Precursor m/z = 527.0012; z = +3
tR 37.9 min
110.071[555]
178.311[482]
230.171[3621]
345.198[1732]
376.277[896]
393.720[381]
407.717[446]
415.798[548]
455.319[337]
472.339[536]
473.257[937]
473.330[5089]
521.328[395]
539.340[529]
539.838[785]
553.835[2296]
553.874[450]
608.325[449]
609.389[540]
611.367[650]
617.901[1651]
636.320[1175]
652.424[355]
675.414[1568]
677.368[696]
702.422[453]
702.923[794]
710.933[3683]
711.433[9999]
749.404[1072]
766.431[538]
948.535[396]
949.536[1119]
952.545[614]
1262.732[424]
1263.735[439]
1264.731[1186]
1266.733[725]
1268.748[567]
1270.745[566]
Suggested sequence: [TMT6plex]-DQYLK[TMT6plex]PK[TMT6plex]
ID confidence: 99%
Other candidates: nothing close
Monoisotopic mass: 1577.9750 Da | Precursor error: +4.3 ppm | Explained intensity: 44% | Backbone bonds with an ion: 6 of 6 | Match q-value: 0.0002 | Stretches of unproven order: none
Explained peaks: 230.171: whole tag | 345.198: b1 | 376.277: y1 | 415.798: y3^2+ | 455.319: y2-H2O | 472.339: y4^2+ | 473.257: b2 | 473.330: y2 | 521.328: parent-NH3^3+ | 553.835: b5^2+ | 553.874: y5^2+ | 608.325: a3 | 609.389: y6-NH3^2+ | 617.901: y6^2+ | 636.320: b3 | 749.404: b4

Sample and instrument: Organism of origin: Arabidopsis thaliana. Conditions of this sample: strain: Col-4; material: seedlings; genotype: wild type; medium: half-strength Murashige and Skoog, 1% sucrose, agar; fraction: 5. The peptides come from proteins digested with trypsin. The fragmentation method was HCD, and the measurements were made on Orbitrap Fusion Lumos.